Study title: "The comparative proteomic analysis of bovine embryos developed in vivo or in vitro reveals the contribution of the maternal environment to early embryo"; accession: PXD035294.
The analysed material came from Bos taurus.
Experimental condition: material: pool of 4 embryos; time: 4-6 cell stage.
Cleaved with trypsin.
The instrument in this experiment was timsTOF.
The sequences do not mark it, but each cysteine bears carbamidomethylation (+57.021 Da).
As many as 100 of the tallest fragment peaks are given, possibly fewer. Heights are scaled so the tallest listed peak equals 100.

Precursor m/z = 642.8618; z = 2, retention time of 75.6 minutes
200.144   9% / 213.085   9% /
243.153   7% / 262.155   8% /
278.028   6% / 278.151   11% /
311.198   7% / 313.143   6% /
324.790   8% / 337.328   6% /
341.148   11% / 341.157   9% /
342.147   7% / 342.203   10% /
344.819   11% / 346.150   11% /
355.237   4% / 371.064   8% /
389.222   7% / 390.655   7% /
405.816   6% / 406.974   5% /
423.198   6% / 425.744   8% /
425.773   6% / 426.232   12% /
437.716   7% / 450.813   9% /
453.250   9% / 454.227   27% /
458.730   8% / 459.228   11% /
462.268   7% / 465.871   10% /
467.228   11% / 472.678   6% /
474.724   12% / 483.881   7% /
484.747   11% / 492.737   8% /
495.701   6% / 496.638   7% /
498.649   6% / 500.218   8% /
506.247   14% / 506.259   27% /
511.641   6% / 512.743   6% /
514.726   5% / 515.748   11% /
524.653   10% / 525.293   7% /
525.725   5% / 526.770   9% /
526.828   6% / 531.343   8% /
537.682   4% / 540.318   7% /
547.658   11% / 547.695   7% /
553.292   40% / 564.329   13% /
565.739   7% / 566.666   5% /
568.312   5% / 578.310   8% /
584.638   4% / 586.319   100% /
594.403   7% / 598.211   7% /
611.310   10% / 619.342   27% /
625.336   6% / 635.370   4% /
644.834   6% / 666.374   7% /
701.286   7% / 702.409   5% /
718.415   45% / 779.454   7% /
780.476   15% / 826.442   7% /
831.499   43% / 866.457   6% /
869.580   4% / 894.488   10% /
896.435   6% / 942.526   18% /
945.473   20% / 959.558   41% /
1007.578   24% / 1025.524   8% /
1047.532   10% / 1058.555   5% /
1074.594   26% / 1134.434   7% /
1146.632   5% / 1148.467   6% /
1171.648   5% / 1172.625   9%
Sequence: IPDQLVILDMK - 99%
PTMs: none | Precursor mass error: -5.3 ppm | Matched intensity: 42% | Bond coverage: 8 of 10 | Protein match: Transmembrane emp24 domain-containing protein 10 (TMED10, Q5E971) | Residues: 117-127
Ions assigned: 278.151: y2+, 342.203: internal ILD, 426.232: a4+, 454.227: b4+, 506.259: y4+, 553.292: internal PDQLV, 586.319: y10++, 619.342: y5+, 666.374: b6+, 718.415: y6+, 779.454: b7+, 831.499: y7+, 942.526: y8-NH3+, 959.558: y8+, 1007.578: b9+, 1074.594: y9+, 1171.648: y10+